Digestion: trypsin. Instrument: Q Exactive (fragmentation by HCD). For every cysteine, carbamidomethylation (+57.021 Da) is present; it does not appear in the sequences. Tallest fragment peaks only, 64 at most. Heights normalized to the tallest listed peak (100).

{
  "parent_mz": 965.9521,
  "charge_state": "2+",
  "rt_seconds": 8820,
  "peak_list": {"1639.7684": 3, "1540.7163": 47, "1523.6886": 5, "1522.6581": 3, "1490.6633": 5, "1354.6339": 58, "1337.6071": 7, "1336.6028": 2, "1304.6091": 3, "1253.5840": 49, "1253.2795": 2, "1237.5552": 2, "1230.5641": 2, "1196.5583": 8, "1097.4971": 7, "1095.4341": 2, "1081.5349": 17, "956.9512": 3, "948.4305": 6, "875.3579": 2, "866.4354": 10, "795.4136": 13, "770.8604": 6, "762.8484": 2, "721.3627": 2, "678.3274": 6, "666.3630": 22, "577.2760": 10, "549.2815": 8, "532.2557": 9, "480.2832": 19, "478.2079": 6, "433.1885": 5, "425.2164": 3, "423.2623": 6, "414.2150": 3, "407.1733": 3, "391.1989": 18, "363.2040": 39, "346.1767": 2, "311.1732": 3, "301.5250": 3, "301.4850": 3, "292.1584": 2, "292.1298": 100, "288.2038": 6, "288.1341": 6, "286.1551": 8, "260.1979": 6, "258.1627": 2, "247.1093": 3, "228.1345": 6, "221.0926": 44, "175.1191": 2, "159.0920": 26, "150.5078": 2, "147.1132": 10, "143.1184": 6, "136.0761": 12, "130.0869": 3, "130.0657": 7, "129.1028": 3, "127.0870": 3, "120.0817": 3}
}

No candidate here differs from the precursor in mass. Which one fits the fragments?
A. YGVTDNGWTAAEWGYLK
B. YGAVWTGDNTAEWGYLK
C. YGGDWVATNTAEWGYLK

Answer: B

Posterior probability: 99%
Labelled peaks: {"b3": 292.1298, "y12": 1354.6339, "y11": 1253.5840, "y13": 1540.7163, "b2": 221.0926, "a4": 363.2040, "immonium W": 159.0920, "y5": 666.3630, "y4": 480.2832, "b4": 391.1989, "y9": 1081.5349, "y6": 795.4136, "immonium Y": 136.0761, "y7": 866.4354, "b5": 577.2760, "y1": 147.1132, "int(VW)": 286.1551, "a5": 549.2815, "y10": 1196.5583, "y12-NH3": 1337.6071, "y2": 260.1979, "b6": 678.3274, "int(WT)": 288.1341, "int(GAV)": 228.1345, "y13++": 770.8604, "y3": 423.2623, "y13-NH3": 1523.6886, "int(GAVW)": 414.2150, "y1-NH3": 130.0869, "y1-H2O": 129.1028, "int(WGY)": 407.1733, "y14": 1639.7684, "parent-H2O++": 956.9512, "int(VW-CO)": 258.1627}